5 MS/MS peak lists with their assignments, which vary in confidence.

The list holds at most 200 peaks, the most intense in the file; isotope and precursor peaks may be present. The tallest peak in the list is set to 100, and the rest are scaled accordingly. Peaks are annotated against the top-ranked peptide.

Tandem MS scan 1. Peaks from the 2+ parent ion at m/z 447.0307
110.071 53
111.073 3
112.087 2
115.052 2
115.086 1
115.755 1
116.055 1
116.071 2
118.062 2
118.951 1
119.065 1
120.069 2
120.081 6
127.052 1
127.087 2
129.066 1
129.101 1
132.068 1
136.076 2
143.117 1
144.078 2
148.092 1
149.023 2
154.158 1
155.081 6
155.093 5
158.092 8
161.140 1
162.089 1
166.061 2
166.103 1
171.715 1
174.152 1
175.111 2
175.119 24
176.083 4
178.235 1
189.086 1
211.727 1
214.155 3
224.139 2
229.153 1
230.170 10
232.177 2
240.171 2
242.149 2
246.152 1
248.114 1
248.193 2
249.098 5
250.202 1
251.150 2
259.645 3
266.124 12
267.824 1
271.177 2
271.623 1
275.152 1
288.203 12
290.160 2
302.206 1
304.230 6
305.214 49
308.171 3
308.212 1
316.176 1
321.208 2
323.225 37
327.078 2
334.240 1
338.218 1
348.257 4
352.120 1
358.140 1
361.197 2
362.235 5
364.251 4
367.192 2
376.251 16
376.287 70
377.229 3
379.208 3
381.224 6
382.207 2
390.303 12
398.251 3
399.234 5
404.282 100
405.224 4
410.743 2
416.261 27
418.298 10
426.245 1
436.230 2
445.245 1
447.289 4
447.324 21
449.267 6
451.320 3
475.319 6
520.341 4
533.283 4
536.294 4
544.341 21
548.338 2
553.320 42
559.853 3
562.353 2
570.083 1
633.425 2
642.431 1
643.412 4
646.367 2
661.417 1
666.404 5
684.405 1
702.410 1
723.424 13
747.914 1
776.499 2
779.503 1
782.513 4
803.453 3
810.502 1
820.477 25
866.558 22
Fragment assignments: no assignments
Hits: unassigned

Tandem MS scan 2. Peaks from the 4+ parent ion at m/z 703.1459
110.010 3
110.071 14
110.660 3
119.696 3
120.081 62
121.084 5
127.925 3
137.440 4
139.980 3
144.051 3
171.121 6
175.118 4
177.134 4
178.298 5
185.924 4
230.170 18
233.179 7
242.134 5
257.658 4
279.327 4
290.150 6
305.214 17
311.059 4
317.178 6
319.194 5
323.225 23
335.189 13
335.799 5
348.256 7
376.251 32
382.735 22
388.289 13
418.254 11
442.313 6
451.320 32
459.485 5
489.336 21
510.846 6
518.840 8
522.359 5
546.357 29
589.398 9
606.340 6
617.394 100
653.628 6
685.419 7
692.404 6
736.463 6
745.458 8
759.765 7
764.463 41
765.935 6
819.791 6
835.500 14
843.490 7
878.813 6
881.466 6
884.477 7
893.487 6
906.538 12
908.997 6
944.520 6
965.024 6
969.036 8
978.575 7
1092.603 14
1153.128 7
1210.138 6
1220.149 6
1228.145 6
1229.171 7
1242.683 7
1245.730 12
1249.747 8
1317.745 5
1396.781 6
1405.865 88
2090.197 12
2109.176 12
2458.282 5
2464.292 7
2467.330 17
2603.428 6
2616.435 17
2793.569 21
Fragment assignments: no assignments
Hits: none found

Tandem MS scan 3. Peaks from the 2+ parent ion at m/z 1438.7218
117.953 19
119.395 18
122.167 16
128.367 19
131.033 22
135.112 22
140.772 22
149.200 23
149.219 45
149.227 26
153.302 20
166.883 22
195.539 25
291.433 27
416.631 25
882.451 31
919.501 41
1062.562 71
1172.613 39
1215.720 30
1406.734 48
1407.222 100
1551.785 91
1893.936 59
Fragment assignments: 1062.562 y9; 1551.785 y13; 1893.936 y17; 882.451 b5; 1172.613 y10-H2O; 919.501 b6-CH4SO
Hits: {"(tmtpro)-M(ox)SEITTPSSAPYTQPLSSNEIFR": "60%"}

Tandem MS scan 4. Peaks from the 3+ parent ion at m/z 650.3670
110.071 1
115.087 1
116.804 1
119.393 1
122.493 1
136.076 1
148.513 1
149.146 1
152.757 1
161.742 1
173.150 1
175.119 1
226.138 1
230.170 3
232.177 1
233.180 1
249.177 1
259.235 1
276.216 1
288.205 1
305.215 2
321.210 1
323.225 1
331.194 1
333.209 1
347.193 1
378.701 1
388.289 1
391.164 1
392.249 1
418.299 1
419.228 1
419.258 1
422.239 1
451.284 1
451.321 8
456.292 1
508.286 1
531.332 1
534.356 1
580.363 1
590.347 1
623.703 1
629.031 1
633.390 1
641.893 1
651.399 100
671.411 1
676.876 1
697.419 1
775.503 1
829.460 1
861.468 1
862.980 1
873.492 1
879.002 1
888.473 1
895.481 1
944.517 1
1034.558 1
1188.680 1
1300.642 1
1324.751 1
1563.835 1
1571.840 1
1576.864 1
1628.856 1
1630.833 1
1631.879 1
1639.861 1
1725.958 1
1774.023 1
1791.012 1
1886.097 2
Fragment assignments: no assignments
Hits: no peptide assigned

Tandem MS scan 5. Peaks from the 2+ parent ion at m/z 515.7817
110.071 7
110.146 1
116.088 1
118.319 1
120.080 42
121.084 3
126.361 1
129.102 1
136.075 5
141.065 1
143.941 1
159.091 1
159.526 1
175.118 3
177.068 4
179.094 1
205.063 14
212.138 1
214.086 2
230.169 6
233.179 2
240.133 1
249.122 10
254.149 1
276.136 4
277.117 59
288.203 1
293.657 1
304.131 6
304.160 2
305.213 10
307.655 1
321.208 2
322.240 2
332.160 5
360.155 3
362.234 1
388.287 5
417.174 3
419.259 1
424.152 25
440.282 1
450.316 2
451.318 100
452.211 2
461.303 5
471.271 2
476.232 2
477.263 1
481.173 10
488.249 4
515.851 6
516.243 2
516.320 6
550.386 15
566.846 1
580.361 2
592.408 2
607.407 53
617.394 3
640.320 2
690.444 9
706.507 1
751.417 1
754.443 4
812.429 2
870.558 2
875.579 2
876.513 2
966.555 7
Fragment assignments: no assignments
Hits: not identified

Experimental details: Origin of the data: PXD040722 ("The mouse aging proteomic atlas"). The sample is from Mus musculus. The proteins were cleaved with trypsin. Acquisition was done on Orbitrap Fusion Lumos.